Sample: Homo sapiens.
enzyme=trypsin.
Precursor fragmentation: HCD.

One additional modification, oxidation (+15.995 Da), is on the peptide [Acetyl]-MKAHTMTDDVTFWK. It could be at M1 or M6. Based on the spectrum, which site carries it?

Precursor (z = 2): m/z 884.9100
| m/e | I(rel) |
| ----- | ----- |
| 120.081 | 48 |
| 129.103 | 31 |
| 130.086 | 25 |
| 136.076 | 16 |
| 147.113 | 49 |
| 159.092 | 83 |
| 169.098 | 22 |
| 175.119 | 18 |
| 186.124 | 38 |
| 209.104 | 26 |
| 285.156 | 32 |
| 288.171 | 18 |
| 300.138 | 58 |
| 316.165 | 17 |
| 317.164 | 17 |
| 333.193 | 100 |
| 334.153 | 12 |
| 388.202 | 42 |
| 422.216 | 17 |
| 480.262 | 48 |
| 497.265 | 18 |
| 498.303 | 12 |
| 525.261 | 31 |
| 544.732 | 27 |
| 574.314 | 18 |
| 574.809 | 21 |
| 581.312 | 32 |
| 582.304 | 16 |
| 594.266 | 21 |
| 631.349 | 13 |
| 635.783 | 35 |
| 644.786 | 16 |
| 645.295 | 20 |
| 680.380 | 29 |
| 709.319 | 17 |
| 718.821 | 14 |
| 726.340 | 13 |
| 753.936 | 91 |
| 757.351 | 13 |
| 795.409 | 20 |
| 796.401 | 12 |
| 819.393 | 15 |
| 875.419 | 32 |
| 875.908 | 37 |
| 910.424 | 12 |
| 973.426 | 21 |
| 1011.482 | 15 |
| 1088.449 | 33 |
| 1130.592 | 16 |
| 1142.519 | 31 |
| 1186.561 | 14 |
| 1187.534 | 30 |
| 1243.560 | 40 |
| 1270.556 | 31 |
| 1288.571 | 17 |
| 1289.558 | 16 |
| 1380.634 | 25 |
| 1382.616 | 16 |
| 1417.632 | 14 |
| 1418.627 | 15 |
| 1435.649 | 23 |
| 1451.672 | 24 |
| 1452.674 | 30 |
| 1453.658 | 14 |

y9+ at 1142.519, y10+ at 1243.560 and y11+ at 1380.634 can be explained by M1 but not by M6. The site is M1: [Acetyl]-M[Oxidation]KAHTMTDDVTFWK.

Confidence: fairly high
Matched peaks:
m/z 120.081: immonium F
m/z 129.103: y1-H2O+
m/z 130.086: y1-NH3+
m/z 147.113: y1+
m/z 159.092: immonium W
m/z 209.104: int(AH)
m/z 300.138: b2-H2O+
m/z 316.165: y2-NH3+
m/z 333.193: y2+
m/z 480.262: y3+
m/z 581.312: y4+
m/z 680.380: y5+
m/z 718.821: b12++
m/z 726.340: y12++
m/z 795.409: y6+
m/z 875.908: prec-H2O++
m/z 910.424: y7+
m/z 1011.482: y8+
m/z 1142.519: y9+
m/z 1243.560: y10+
m/z 1289.558: b11+
m/z 1380.634: y11+
m/z 1418.627: b12-H2O+
m/z 1451.672: y12+
m/z 1452.674: y12+ M+1